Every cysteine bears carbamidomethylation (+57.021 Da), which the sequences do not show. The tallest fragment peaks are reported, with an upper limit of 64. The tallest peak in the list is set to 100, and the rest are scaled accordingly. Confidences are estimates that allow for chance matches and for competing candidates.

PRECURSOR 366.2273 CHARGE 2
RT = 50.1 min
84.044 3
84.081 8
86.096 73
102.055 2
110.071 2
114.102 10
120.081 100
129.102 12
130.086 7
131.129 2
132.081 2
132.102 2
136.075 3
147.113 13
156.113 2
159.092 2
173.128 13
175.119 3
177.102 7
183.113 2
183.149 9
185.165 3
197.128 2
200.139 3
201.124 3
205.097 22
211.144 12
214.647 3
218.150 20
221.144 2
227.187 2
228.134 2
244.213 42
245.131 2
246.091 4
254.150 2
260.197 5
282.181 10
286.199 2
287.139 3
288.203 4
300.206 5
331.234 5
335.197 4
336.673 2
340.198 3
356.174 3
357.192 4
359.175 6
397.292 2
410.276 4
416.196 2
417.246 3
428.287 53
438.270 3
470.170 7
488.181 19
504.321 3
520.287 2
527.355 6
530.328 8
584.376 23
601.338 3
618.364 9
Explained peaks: y1 147.113, y2 218.150, y3 331.234, y4 428.287, y4^2+ 214.647, y5 527.355, y6 584.376, b2 205.097, y1-H2O 129.102, y1-NH3 130.086, y2-H2O 200.139, y2-NH3 201.124, y4-H2O 410.276, a2 177.102, PL-CO internal 183.149, VP internal 197.128, PL internal 211.144, GVP internal 254.150, PLA internal 282.181, imm(K-NH3) 84.081, imm(L/I) 86.096, imm(F) 120.081
Peptide: FGVPLAK - 0.99
Formula: C36H58N8O8 | Monoisotopic mass: 730.4378 Da | Error: +3.1 ppm | Matched intensity: 66% | Cleavages seen: 6 of 6 | Residues whose order the peaks leave open: none

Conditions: The sample is from Entamoeba histolytica HM-1:IMSS. Recorded for this sample: strain: HM-1:IMSS; material: trophozoites; genotype: empty vector (pEhEx-HA mock); treatment: DSP crosslinking; medium: BIS medium; extract: anti-HA co-immunoprecipitation eluate. Peptides were produced with trypsin as the protease. Data were collected on Orbitrap Fusion Lumos.